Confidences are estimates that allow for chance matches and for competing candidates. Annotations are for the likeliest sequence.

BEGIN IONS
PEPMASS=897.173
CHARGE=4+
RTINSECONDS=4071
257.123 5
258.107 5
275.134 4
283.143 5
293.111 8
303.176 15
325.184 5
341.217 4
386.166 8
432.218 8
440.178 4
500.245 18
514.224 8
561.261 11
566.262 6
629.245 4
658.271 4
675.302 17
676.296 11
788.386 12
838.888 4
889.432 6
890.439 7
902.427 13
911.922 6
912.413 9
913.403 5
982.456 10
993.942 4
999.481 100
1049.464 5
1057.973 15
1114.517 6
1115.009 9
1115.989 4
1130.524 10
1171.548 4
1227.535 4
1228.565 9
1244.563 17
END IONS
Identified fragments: 303.176 = y2+ +QR | 432.218 = y3+ +E | 561.261 = y4+ +E | 675.302 = y5+ +N | 788.386 = y6+ +L | 902.427 = y7+ +N | 999.481 = y8+ +P | 500.245 = y8++ | 1130.524 = y9+ +M | 1244.563 = y10+ +N | 258.107 = b3+ +ADA | 386.166 = b4+ +Q | 514.224 = b5+ +Q | 629.245 = b6+ +N[Deamidated] | 912.413 = b16++ | 993.942 = b17++ +Y | 1115.009 = b19++ +EI | 1171.548 = b20++ +L | 1228.565 = b21++ +N | 658.271 = y5-NH3+ | 982.456 = y8-NH3+ | 1227.535 = y10-NH3+ | 1049.464 = b18-H2O++ | 257.123 = internal-QQ | 293.111 = internal-YE | 325.184 = internal-PNL | 341.217 = internal-ILN | 440.178 = internal-FYE
Call: ADAQQN[Deamidated]KFN[Deamidated]KDQQSAFYEILNMPNLNEEQR (0.35); or ADAQQN[Deamidated]KFNKDQQSAFYEILNMPNLNEEQR at M+1 (0.20); or ADAQQN[Deamidated]KFNKDQQ[Deamidated]SAFYEILNMPNLNEEQR (0.15); or ADAQQN[Deamidated]KFNKDQ[Deamidated]QSAFYEILNMPNLNEEQR (0.15); or other (0.15)

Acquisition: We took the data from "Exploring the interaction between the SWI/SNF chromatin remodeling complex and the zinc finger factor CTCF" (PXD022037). The origin of the sample is Homo sapiens. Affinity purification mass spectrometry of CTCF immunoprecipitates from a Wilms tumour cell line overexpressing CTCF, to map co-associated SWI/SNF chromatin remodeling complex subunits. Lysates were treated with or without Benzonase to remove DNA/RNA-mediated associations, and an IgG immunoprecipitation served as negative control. Recorded for this sample: strain: WiT49; material: cell lysate immunoprecipitate; genotype: CTCF overexpression; treatment: anti-CTCF immunoprecipitation; lysate pretreatment: none. The proteins had been digested by trypsin. Instrument: Q Exactive HF, HCD.